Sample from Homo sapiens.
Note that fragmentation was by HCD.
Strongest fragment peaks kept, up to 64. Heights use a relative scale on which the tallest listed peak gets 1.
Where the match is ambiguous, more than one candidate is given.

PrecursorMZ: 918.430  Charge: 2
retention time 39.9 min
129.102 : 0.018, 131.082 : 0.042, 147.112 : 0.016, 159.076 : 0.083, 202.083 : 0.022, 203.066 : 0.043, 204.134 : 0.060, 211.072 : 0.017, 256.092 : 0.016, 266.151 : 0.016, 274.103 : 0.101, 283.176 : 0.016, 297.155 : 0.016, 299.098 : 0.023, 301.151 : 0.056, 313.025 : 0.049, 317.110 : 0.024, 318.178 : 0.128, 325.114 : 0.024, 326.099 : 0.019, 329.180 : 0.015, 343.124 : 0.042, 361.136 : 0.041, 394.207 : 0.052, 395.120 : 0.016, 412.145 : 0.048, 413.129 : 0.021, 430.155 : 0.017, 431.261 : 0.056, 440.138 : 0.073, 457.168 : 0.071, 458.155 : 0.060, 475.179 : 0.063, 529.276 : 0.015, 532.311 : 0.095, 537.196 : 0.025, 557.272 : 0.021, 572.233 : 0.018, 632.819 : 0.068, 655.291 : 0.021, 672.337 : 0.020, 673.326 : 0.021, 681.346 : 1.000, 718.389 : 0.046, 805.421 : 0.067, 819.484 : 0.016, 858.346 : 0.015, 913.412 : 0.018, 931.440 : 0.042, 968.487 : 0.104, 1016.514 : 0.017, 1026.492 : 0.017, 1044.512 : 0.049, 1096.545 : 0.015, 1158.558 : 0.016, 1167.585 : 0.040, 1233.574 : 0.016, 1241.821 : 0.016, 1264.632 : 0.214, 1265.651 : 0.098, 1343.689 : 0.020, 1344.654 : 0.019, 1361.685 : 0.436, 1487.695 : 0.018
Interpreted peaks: 147.112 -> y1 +K, 204.134 -> y2 +G, 318.178 -> y3 +N, 431.261 -> y4 +I, 532.311 -> y5 +T, 718.389 -> y6 +W, 805.421 -> y7 +S, 968.487 -> y8 +Y, 1096.545 -> y9 +Q, 1167.585 -> y10 +A, 1264.632 -> y11 +P, 632.819 -> y11++, 1361.685 -> y12 +P, 681.346 -> y12++, 159.076 -> b2 +SA, 274.103 -> b3 +D, 361.136 -> b4 +S, 475.179 -> b5 +N, 572.233 -> b6 +P, 129.102 -> y1-H2O, 301.151 -> y3-NH3, 1344.654 -> y12-NH3, 672.337 -> y12-H2O++, 256.092 -> b3-H2O, 343.124 -> b4-H2O, 457.168 -> b5-H2O, 458.155 -> b5-NH3, 131.082 -> a2, 202.083 -> internal SN, 203.066 -> internal DS, 266.151 -> internal PPA, 297.155 -> internal PAQ, 299.098 -> internal DSN-H2O, 317.110 -> internal DSN, 329.180 -> internal TIN, 394.207 -> internal PPAQ, 557.272 -> internal PPAQY
Ranking: {"SADSNPPAQYSWTINGK": "very high, 99%"}
Mods: none
Elemental formula: C80H118N22O28
Monoisotopic mass: 1834.8486 Da
Bond coverage: 15 of 16
Source protein: Pregnancy-specific beta-1-glycoprotein 8 (PSG8, Q9UQ74)
Protein positions: 355-371
Protein's organism: Homo sapiens
Order not fixed by the main ion series: S1-A2